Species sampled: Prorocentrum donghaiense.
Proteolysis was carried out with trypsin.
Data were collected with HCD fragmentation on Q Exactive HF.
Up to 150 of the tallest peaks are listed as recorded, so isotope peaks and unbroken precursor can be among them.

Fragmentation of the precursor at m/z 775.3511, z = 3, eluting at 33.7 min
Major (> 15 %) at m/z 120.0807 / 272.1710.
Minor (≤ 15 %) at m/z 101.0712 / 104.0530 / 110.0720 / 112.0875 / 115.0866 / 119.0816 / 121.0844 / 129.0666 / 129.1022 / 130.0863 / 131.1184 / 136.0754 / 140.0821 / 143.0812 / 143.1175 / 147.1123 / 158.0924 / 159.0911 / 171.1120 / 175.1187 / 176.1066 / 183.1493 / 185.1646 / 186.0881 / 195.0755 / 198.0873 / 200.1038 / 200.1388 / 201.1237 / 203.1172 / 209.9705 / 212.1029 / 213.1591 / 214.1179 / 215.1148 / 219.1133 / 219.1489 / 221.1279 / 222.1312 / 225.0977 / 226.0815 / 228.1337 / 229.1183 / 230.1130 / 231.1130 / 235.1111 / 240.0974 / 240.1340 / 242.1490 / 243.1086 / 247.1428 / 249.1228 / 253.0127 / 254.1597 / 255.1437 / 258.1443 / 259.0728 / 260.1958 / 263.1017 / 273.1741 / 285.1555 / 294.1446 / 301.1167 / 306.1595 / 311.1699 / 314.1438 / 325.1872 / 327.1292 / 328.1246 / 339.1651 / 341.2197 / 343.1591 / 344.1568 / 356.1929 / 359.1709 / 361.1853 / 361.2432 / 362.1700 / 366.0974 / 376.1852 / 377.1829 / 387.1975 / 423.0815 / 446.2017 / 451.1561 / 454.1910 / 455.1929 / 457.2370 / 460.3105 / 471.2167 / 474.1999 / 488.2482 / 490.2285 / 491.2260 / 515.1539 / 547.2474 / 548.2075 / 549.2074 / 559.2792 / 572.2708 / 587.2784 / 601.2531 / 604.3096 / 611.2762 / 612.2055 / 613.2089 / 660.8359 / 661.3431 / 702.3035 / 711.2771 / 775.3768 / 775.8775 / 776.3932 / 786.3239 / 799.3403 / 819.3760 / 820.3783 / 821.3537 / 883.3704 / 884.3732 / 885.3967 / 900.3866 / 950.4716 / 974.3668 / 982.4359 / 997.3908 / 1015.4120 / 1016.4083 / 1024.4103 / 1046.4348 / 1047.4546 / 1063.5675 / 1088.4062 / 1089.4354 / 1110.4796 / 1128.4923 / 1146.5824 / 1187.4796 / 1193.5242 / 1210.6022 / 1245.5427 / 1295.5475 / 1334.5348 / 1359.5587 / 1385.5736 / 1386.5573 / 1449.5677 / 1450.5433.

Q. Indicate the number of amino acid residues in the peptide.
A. It contains 19 residues.

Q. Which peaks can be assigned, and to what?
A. y1 175.1187; y2 272.1710; y3 387.1975; y6 786.3239; y7 883.3704; y8 1046.4348; y10 1245.5427; y11 1359.5587; b2 249.1228; b3 377.1829; b4 491.2260; b5 604.3096; y1-NH3 158.0924; y2-H2O 254.1597; y2-NH3 255.1437; y7-CH4SO 819.3760; y8-CH4SO 982.4359; b2-H2O 231.1130; b3-H2O 359.1709; b4-NH3 474.1999; b5-NH3 587.2784; b6-NH3 702.3035; a2 221.1279; int. NA 186.0881; int. AQ 200.1038; int. NL-CO 200.1388; int. LD-CO 201.1237; int. TQ-H2O 212.1029; int. VN 214.1179; int. QN-CO 215.1148; int. FV-CO 219.1489; int. NL 228.1337; int. LD 229.1183; int. TQ 230.1130; int. QN 243.1086; int. FV 247.1428; int. DF 263.1017; int. VNA 285.1555; int. NAQ 314.1438; int. NLD 343.1591; int. TQN 344.1568; int. QNL 356.1929; int. FVN 361.1853; int. DFV 362.1700; int. LDF 376.1852; int. TQNL 457.2370; int. QNLD 471.2167; int. NLDF 490.2285; int. HM[Oxidation]DD 515.1539; int. PHM[Oxidation]DD 612.2055; imm Q 101.0712; imm M 104.0530; imm H 110.0720; imm R-NH3 112.0875; imm F 120.0807; imm Y 136.0754; imm F M+1 121.0844; a2 M+1 222.1312; y2 M+1 273.1741; int. PHM[Oxidation]DD M+1 613.2089; y7-CH4SO M+1 820.3783; y7 M+1 884.3732

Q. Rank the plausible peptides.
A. FTQNLDFVNAQYPHM[Oxidation]DDPR
Confidence in the match: 99%

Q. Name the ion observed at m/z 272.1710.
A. The ion at m/z 272.1710 is y2, corresponding to the last 2 residues (PR), charge 1+.

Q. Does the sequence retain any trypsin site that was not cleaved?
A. Missed sites: 0.